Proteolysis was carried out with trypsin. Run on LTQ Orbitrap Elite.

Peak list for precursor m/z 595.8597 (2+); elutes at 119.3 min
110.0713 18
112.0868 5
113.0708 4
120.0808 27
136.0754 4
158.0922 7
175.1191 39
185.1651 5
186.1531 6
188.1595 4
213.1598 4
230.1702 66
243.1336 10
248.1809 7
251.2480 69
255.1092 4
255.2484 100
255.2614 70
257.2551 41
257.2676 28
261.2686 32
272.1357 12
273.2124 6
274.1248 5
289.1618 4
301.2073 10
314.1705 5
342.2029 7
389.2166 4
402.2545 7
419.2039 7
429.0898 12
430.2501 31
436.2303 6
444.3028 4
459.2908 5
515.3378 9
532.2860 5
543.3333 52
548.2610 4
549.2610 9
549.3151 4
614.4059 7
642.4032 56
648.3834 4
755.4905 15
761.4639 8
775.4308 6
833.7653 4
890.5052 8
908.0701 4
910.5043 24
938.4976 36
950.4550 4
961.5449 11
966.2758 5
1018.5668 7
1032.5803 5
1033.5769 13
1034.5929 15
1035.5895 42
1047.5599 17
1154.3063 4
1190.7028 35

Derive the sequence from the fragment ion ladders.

A neutral mass of 1189.705 Da follows from the precursor at m/z 595.8597 with charge 2+.

y series read C-terminus first; origin at water plus a proton (19.018):
y1 175.1191: +156.1013 = R
y2 289.1618: +114.0427 = N
y3 436.2303: +147.0685 = F
y4 549.3151: +113.0848 = L/I
y5 648.3834: +99.0683 = V
y6 761.4639: +113.0805 = L/I
y7 890.5052: +129.0413 = E
End of the y ladder to MH+: 300.21 = A with the terminal +229.16

b fragments, read from the N-terminus, starting with one proton (1.007):
b1 301.2073: +300.2000 = A with the terminal +229.16
b2 430.2501: +129.0428 = E
b3 543.3333: +113.0832 = L/I
b4 642.4032: +99.0699 = V
b5 755.4905: +113.0873 = L/I
Delta mass, final b ion to full peptide (MH+ minus water): 417.21 = an unresolved gap

The peptide comes out as (tmt)-AELVIFNR, calculated mass 1189.702 Da. Telling L from I takes more than these masses.

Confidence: very high
Fragment assignments: 175.1191 -> y1 | 289.1618 -> y2 | 436.2303 -> y3 | 549.3151 -> y4 | 648.3834 -> y5 | 761.4639 -> y6 | 890.5052 -> y7 | 301.2073 -> b1 | 430.2501 -> b2 | 543.3333 -> b3 | 642.4032 -> b4 | 755.4905 -> b5 | 158.0922 -> y1-NH3 | 272.1357 -> y2-NH3 | 419.2039 -> y3-NH3 | 532.2860 -> y4-NH3 | 273.2124 -> a1 | 402.2545 -> a2 | 515.3378 -> a3 | 614.4059 -> a4 | 1190.7028 -> parent | 342.2029 -> int(ELV) | 112.0868 -> immonium R-NH3 | 120.0808 -> immonium F | 230.1702 -> cleaved tag